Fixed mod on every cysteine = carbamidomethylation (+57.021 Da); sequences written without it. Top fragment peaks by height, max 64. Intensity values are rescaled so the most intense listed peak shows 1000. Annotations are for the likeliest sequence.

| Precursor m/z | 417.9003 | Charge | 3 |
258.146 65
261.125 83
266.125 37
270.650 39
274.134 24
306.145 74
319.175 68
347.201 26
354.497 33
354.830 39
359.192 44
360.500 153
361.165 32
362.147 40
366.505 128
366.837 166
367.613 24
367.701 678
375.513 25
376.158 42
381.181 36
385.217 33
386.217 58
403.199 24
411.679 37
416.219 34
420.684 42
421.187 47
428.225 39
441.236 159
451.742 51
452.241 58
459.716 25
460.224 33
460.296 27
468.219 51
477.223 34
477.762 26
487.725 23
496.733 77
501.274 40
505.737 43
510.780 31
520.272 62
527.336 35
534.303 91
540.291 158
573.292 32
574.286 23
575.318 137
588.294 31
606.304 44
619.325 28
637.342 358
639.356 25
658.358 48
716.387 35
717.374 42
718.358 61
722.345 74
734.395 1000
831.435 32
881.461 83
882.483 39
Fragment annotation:
ion	m/z
y4+	540.29
y4++	270.65
y5+	637.34
y5++	319.18
y6+	734.40
y6++	367.70
y7+	881.46
y7++	441.24
y9++	520.27
y2-NH3+	258.15
y3-H2O+	385.22
y6-NH3+	717.37
y6-NH3++	359.19
internal-HQ	266.13
internal-SAF	306.15
internal-SAFP	403.20
internal-PPHQQ	588.29
Call: IVSAFPPHQQK, 0.99
PTMs: none; Formula: C58H90N16O15; Calculated mass: 1250.6772 Da; Precursor error: +1.5 ppm; Share of listed intensity explained: 56%; Bonds covered: 5 of 10; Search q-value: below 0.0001; Protein's organism: Myxococcus xanthus; Neutral mass: 1250.679 Da; Stretches of unproven order: I1-V2, S3-A4, H8-K11

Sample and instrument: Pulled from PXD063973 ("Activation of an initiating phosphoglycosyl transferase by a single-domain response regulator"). Material from Myxococcus xanthus DK 1622 was analysed. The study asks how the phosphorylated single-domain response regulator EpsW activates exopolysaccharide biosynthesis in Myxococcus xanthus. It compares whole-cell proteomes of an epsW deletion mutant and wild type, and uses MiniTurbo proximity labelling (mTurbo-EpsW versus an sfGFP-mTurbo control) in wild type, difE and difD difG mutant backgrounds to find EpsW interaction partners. Conditions of this sample: strain: DK1622 background; material: cells. Protein cleavage by trypsin. Run on Orbitrap Exploris 480, fragmented with HCD.